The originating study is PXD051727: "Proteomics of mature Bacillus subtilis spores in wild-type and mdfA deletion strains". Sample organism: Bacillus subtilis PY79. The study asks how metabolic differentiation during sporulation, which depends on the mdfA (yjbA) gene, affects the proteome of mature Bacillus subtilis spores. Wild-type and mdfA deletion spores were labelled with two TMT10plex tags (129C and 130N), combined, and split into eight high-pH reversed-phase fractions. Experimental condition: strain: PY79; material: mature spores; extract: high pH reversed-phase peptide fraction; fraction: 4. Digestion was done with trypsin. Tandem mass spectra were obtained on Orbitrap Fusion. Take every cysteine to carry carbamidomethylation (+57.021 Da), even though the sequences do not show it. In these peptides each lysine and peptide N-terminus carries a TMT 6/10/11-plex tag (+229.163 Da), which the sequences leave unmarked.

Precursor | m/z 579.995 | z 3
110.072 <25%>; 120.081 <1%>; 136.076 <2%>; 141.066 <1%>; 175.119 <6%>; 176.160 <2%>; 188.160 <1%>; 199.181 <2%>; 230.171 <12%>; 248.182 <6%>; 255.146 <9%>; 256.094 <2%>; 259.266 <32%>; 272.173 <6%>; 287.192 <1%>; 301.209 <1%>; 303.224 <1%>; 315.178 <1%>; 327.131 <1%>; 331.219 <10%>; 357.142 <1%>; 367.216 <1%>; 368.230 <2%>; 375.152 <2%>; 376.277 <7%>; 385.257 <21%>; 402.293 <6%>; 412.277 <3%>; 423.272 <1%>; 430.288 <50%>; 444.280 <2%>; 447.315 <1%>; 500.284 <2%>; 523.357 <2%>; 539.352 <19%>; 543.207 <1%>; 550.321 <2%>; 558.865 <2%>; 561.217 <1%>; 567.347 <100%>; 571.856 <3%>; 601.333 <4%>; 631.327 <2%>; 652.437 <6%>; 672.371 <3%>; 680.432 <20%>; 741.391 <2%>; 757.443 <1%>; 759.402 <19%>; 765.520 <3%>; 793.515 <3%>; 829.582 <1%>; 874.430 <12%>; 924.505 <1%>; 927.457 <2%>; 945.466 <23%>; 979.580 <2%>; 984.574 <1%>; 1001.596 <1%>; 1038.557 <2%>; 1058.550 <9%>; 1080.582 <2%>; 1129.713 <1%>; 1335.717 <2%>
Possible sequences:
#1 TVHLIADSATDLPR, confident
PTMs: only the fixed ones | Calculated monoisotopic mass: 1736.9624 Da | Explained intensity: 80% | Backbone bonds with an ion: 13 of 13
Ion assignments: 175.119 -> y(1) | 272.173 -> y(2) | 385.257 -> y(3) | 500.284 -> y(4) | 601.333 -> y(5) | 672.371 -> y(6) | 759.402 -> y(7) | 874.430 -> y(8) | 945.466 -> y(9) | 1058.550 -> y(10) | 331.219 -> b(1) | 430.288 -> b(2) | 567.347 -> b(3) | 680.432 -> b(4) | 793.515 -> b(5) | 979.580 -> b(7) | 255.146 -> y(2)-NH3 | 368.230 -> y(3)-NH3 | 741.391 -> y(7)-H2O | 927.457 -> y(9)-H2O | 412.277 -> b(2)-H2O | 1335.717 -> b(11)-H2O | 303.224 -> a(1) | 402.293 -> a(2) | 539.352 -> a(3) | 652.437 -> a(4) | 765.520 -> a(5) | 375.152 -> int. DSAT | 110.072 -> imm H | 230.171 -> cleaved tag